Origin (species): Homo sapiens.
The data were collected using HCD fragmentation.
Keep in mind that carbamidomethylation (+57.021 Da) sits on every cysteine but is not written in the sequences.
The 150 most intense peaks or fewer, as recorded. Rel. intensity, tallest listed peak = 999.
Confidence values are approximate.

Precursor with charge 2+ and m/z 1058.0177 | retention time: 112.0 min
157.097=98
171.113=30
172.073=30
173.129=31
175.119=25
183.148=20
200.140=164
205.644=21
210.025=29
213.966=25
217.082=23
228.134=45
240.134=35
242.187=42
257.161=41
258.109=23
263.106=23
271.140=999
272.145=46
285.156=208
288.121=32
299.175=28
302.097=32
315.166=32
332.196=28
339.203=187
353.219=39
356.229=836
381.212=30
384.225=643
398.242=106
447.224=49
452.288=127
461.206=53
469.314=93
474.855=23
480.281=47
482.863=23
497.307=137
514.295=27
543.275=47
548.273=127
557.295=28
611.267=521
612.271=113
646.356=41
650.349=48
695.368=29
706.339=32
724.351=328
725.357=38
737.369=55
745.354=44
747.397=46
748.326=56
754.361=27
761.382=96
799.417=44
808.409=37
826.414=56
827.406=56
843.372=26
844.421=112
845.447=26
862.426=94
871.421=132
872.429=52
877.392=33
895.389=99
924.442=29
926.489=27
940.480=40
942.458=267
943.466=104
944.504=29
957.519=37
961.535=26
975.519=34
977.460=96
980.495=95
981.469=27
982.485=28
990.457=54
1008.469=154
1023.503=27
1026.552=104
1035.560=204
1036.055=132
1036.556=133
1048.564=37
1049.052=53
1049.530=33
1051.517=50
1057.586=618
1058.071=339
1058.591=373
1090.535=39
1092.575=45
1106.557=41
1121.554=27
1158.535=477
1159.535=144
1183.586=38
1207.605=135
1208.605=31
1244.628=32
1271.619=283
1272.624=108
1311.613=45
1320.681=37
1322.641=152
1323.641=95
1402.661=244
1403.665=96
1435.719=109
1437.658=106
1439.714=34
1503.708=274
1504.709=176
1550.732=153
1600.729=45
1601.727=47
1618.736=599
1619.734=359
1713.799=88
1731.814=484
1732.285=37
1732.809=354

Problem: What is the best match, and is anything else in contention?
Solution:
#1 VGNIIDTMITDAFLKADDY 99%

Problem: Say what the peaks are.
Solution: 157.097 b2, 172.073 int GN, 200.140 int KA, 217.082 int DT, 228.134 int NI, 242.187 int LK, 271.140 b3, 272.145 b3 isotope, 285.156 int GNI, 288.121 int TDA, 302.097 int ADD, 315.166 int KAD, 332.196 int AFL, 356.229 a4, 384.225 b4, 398.242 int GNII, 447.224 int TMIT, 461.206 int IDTM, 469.314 a5, 480.281 b5-NH3, 497.307 b5, 611.267 y5, 612.271 y5 isotope, 695.368 b7-H2O, 706.339 y6-H2O, 724.351 y6, 725.357 y6 isotope, 826.414 b8-H2O, 827.406 b8-NH3, 844.421 b8, 871.421 y7, 872.429 y7 isotope, 924.442 y8-H2O, 940.480 b9-NH3, 942.458 y8, 943.466 y8 isotope, 957.519 b9, 1158.535 y10, 1159.535 y10 isotope, 1244.628 b12, 1271.619 y11, 1272.624 y11 isotope, 1402.661 y12, 1403.665 y12 isotope, 1503.708 y13, 1504.709 y13 isotope, 1600.729 y14-H2O, 1601.727 y14-H2O isotope, 1618.736 y14, 1619.734 y14 isotope, 1713.799 y15-H2O, 1731.814 y15, 1732.809 y15 isotope

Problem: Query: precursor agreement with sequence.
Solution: The theoretical m/z is 1058.0194, which gives an error of -1.6 ppm.

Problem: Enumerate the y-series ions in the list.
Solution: y5, y6, y7, y8, y10, y11, y12, y13, y14 and y15.